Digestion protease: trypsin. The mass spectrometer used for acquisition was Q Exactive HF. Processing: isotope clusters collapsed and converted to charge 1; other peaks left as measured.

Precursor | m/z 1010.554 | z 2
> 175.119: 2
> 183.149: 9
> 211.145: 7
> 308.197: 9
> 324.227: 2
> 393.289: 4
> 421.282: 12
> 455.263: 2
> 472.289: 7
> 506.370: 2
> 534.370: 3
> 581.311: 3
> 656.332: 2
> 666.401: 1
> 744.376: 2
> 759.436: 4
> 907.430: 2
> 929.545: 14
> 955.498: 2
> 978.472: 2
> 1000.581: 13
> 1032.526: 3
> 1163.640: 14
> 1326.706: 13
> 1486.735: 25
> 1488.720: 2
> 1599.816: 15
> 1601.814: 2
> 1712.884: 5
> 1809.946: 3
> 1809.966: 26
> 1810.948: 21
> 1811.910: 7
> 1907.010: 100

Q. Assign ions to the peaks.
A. 175.12: y1, 183.15: a2, 211.15: b2, 308.20: b3, 324.23: int PLL, 393.29: a4, 421.28: b4, 455.26: y4-NH3, 472.29: y4, 506.37: a5, 534.37: b5, 581.31: int PPLLC(cam), 744.38: int PPLLC(cam)Y, 759.44: y7, 929.55: y9, 1000.58: y10, 1163.64: y11, 1326.71: y12, 1486.74: y13, 1599.82: y14, 1809.97: y16, 1907.01: y17

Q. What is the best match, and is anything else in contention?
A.
- IPPLLC(cam)YYAGLSSLPVTR (secure)

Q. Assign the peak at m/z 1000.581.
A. Ion y10 is the peak at m/z 1000.581: the last 10 residues (AGLSSLPVTR), charge 1+.

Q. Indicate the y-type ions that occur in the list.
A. y1, y4, y7, y9, y10, y11, y12, y13, y14, y16 and y17.

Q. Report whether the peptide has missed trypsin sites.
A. Zero.